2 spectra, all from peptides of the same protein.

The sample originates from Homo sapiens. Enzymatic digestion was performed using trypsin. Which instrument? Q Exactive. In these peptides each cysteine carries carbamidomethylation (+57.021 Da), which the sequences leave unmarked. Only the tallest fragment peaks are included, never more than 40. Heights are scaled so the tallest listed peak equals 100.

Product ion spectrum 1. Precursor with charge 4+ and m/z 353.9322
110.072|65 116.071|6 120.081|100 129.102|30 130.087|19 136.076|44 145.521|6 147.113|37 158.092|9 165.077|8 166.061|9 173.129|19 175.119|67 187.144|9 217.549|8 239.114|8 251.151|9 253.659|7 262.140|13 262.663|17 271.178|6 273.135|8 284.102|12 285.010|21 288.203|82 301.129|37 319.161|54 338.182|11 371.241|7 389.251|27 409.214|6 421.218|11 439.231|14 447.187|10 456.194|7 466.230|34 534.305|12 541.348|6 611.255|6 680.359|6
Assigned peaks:
175.119,y1 +R
288.203,y2 +L
389.251,y3 +T
301.129,b2 +YH
456.194,b7++
158.092,y1-NH3
271.178,y2-NH3
371.241,y3-H2O
541.348,y5-H2O
447.187,b7-H2O++
273.135,a2
239.114,int. HT
110.072,immonium H
136.076,immonium Y
Proposed peptide: YHWEHTGLTLR (prob. 99%)

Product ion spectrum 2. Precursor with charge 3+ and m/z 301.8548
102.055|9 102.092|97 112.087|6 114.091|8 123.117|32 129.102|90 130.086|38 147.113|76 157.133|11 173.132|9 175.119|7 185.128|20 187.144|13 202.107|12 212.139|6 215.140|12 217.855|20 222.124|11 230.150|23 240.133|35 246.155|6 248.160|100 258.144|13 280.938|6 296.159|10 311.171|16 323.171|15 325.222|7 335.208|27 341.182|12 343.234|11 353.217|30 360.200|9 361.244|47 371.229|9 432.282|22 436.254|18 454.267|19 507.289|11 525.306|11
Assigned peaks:
147.113,y1 +K
248.160,y2 +T
361.244,y3 +L
432.282,y4 +A
258.144,b2 +EK
371.229,b3 +L
129.102,y1-H2O
130.086,y1-NH3
240.133,b2-H2O
353.217,b3-H2O
454.267,b4-H2O
525.306,b5-H2O
102.055,a1
230.150,a2
343.234,a3
157.133,int. AL-CO
185.128,int. AL
187.144,int. LT-CO
215.140,int. LT
Proposed peptide: EKLTALTK (prob. 99%)

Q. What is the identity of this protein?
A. Apolipoprotein B-100 (APOB, P04114).